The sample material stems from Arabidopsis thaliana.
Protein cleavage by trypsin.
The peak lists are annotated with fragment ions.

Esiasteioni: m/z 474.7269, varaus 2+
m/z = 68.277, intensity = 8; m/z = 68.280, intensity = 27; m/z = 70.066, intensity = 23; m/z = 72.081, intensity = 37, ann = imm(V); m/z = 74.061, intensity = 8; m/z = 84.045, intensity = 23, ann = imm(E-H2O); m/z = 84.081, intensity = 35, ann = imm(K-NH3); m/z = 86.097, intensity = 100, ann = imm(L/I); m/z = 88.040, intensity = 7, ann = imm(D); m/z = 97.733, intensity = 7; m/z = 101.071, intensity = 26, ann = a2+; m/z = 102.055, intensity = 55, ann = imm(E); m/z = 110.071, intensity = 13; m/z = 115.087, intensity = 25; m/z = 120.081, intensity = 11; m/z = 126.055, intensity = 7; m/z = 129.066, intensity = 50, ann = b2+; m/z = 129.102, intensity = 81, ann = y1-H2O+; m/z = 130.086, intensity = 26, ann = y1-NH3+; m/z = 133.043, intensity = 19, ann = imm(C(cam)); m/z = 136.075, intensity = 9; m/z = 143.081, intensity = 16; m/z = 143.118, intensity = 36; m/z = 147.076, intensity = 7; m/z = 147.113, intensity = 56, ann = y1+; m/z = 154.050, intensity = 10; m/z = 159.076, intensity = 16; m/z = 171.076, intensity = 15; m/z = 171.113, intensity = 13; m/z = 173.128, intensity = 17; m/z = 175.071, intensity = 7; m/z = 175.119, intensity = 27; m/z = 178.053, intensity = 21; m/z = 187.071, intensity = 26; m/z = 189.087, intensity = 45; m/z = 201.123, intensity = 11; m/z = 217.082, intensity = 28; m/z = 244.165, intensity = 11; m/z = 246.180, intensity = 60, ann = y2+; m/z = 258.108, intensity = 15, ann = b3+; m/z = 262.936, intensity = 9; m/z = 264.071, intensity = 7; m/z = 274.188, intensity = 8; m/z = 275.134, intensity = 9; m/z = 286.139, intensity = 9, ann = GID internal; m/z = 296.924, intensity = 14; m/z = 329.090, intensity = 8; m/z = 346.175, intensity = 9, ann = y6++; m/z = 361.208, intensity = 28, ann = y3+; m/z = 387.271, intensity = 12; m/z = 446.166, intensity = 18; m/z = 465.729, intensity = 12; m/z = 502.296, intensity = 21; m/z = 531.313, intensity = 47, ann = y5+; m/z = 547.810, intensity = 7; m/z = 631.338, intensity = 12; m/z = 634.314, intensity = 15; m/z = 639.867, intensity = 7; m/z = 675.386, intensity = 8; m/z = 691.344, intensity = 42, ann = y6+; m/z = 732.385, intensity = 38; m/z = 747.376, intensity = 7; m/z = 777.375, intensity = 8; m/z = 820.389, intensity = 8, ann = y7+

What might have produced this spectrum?
AGEC[+57.0215]GIDVK (secure, 99%)

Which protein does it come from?
Aspartate--tRNA ligase 2, cytoplasmic (IBI1, Q9M084), residues 499 to 507 (not unique: other genes encoding it, 1).

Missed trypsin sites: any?
Count: 0.

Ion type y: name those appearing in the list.
y1, y2, y3, y5, y6 and y7.

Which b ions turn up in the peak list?
b2 and b3.